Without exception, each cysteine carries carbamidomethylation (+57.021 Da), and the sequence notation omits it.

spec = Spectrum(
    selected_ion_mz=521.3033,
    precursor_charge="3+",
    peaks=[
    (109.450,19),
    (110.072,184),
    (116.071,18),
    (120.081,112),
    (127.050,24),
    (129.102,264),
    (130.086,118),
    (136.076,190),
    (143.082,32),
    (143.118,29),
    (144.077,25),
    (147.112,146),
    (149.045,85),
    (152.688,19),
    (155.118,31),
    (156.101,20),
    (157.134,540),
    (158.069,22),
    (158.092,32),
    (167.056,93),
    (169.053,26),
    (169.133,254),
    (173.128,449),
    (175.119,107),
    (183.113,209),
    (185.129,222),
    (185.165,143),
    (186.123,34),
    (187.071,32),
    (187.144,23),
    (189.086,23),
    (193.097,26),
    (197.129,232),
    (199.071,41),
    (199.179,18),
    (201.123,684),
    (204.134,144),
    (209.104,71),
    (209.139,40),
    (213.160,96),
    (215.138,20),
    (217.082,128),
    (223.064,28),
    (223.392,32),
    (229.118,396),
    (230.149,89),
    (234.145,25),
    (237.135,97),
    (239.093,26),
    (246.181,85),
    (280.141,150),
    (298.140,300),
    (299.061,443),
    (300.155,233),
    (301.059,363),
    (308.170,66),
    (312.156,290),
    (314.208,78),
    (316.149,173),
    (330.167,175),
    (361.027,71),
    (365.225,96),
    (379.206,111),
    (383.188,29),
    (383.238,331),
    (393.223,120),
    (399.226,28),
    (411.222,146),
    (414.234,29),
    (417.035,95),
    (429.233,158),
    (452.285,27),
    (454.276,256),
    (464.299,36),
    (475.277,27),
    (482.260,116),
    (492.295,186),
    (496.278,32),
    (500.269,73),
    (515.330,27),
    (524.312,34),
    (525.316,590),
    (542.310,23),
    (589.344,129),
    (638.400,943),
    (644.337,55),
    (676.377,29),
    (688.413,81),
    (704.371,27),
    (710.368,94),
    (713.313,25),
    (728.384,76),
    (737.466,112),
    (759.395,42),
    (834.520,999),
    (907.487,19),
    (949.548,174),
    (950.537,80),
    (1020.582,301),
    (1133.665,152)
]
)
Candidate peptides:
1) IDTVLADPVIAAHVK | confident, 99%
Mods: none
Chemical formula: C71H120N18O21
Precursor mass error: +0.3 ppm
Observed mass: 1560.888 Da
Residues the ladder does not order: I1-D2
Interpreted peaks: y1 147.11 | y2 246.18 | y3 383.24 | y4 454.28 | y5 525.32 | y6 638.40 | y7 737.47 | y8 834.52 | y9 949.55 | y9++ 475.28 | y10 1020.58 | y11 1133.67 | b2 229.12 | b3 330.17 | b4 429.23 | b7 728.38 | y1-H2O 129.10 | y1-NH3 130.09 | b3-H2O 312.16 | b4-H2O 411.22 | b5-H2O 524.31 | b7-H2O 710.37 | a2 201.12 | internal-AA 143.08 | internal-LA-CO 157.13 | internal-PV-CO 169.13 | internal-LA 185.13 | internal-VL-CO 185.17 | internal-AD 187.07 | internal-DT-CO 189.09 | internal-PV 197.13 | internal-DT-H2O 199.07 | internal-AH 209.10 | internal-HV-CO 209.14 | internal-VL 213.16 | internal-DT 217.08 | internal-HV 237.14 | internal-AAH 280.14 | internal-DTV-H2O 298.14 | internal-LAD 300.16 | internal-AHV 308.17 | internal-TVL 314.21 | internal-DTV 316.15 | internal-AAHV 379.21 | internal-IAAH 393.22 | internal-VLAD 399.23 | internal-PVIAA 452.29 | internal-PVIAAH 589.34 | Imm-H 110.07

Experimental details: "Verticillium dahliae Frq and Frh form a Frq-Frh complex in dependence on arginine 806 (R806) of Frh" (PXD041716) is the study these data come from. The sample analysed here came from Verticillium dahliae JR2. Conditions of this sample: strain: JR2; material: mycelium; medium: simulated xylem medium; time: 2 days; extract: GFP pull-down eluate. Proteins were cut into peptides with trypsin. For these measurements the instrument was Q Exactive HF. Note that fragments of known charge are reported as if singly charged.